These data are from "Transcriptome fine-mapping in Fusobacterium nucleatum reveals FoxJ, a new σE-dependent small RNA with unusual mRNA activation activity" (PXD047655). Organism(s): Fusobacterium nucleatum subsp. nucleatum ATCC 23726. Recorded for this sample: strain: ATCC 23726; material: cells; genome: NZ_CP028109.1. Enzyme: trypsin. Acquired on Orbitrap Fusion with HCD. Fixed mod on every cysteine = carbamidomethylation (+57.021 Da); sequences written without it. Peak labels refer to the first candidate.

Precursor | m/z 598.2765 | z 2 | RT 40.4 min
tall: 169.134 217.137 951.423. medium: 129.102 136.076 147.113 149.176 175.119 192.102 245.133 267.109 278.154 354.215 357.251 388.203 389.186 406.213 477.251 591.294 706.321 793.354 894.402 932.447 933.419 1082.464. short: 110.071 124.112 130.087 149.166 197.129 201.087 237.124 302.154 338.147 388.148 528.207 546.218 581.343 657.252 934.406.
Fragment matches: 147.113 is y1 +K, 278.154 is y2 +M, 406.213 is y3 +Q, 477.251 is y4 +A, 591.294 is y5 +N, 706.321 is y6 +D, 793.354 is y7 +S, 894.402 is y8 +T, 951.423 is y9 +G, 1082.464 is y10 +M, 245.133 is b2 +LM, 302.154 is b3 +G, 129.102 is y1-H2O, 130.087 is y1-NH3, 388.203 is y3-H2O, 389.186 is y3-NH3, 933.419 is y9-H2O, 217.137 is a2, 388.148 is internal SDNA
Peptide: LMGTSDNAQMK
Est. probability: 99%
Modifications: none; Calculated monoisotopic mass: 1194.5373 Da; Intensity explained: 57%; Protein: Membrane protein insertase YidC (yidC, Q8RHA4); Precursor neutral mass: 1194.538 Da